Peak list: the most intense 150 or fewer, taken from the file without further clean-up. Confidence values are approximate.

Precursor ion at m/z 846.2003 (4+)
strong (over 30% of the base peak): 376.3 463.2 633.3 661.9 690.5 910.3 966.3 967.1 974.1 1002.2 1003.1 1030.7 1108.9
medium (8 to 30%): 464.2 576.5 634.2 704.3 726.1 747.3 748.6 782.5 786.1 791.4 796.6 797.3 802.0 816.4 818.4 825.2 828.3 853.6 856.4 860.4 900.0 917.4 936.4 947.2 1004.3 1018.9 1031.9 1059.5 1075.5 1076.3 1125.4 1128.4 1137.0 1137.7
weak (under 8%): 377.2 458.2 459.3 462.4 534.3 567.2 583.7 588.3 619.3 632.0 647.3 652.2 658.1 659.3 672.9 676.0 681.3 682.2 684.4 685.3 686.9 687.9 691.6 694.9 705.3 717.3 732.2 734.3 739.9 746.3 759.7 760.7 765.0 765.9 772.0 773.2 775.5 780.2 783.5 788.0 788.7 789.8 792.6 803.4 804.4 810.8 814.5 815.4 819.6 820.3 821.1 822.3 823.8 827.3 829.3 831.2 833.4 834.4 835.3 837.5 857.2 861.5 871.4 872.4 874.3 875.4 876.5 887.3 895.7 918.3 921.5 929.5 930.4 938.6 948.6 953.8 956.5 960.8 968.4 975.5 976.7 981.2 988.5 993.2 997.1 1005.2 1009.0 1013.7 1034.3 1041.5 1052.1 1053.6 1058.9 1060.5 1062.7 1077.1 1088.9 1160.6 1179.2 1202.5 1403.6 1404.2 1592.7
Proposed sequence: (tmt)-NMITGTSQADC(cam)AILIIAGGVGEFEAGISK(tmt) (very high, 99%)
Modified residues: a TMT 6/10/11-plex tag on the N-terminus, carbamidomethylation on C11 and a TMT 6/10/11-plex tag on K29 | Chemical formula: C141[13C]8H247N35[15N]2O47S2 | Calculated monoisotopic mass: 3380.7726 Da | Matched intensity: 43% | Protein: Elongation factor 1-alpha (TEF1, P02994) | Location: 101-129
Peak annotations:
376.3 y1
463.2 y2
576.5 y3
633.3 y4
704.3 y5
833.4 y6
661.9 y11(2+)
690.5 y12(2+)
726.1 y13(2+)
782.5 y14(2+)
1125.4 y20(2+)
588.3 b3
746.3 b5
1592.7 b13
853.6 b14(2+)
910.3 b15(2+)
966.3 b16(2+)
1002.2 b17(2+)
1030.7 b18(2+)
1108.9 b20(2+)
1137.0 b21(2+)
816.4 y6-17
917.4 b7-17
377.2 y1 isotope
464.2 y2 isotope
634.2 y4 isotope
705.3 y5 isotope
918.3 b7-17 isotope

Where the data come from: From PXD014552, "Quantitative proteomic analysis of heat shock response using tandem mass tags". The sample analysed here came from Saccharomyces cerevisiae. Reduction (TCEP), alkylation (iodoacetamide), chloroform-methanol cleanup, trypsin digestion, Sep-Pak desalting, TMT 2-plex labelling, basic-pH C18 fractionation into super-fractions, nano-LC C18 on Orbitrap Fusion/Lumos with CID MS2 ion trap and SPS-HCD MS3 (multinotch). Recorded for this sample: run type: fraction series; method: TMT 2-plex, multinotch SPS-MS3, Orbitrap Fusion; fraction: super-fraction 11. Fragment tolerance: 0.5 m/z.